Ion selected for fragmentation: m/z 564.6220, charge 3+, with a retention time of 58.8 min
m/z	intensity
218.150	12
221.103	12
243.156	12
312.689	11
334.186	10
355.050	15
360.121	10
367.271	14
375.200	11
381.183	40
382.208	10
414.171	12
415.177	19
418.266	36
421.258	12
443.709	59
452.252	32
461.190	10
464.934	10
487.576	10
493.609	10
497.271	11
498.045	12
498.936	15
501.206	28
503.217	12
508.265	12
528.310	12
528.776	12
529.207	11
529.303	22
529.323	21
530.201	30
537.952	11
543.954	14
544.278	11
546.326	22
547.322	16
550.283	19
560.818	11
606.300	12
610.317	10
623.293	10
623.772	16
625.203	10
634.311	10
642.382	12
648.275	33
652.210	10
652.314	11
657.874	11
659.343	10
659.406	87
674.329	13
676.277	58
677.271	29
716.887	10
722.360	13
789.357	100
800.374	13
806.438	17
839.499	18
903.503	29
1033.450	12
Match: DFEHFLPM[+15.9949]LQTVAK
Est. probability: 99%
Precursor mass error: +3.1 ppm; Matched intensity: 47%; Bond coverage: 8 of 13; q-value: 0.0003; From protein: Myosin light polypeptide 6 (MYL6, P60660); Organism: Homo sapiens; Cleavage: one end was not made by the enzyme; Residues whose order the peaks leave open: D1-H4, T11-V12, A13-K14
Ion assignments:
y_2 218.150
y_4 418.266
b_7^2+ 443.709
y_8^2+ 452.252
y_5-H2O 528.310
b_4 529.207
y_5-NH3 529.303
y_5 546.326
y_6-NH3 642.382
a_5 648.275
y_6 659.406
b_5 676.277
b_6 789.357
y_7 806.438
y_8-CH4SO 839.499
y_8 903.503
b_8 1033.450

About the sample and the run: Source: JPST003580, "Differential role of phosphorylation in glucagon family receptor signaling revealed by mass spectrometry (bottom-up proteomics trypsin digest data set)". The sample originates from Homo sapiens. Sample conditions: strain: FreeStyle 293-F; material: cells; treatment: vehicle (DMSO); time: 10 min. Enzyme: trypsin.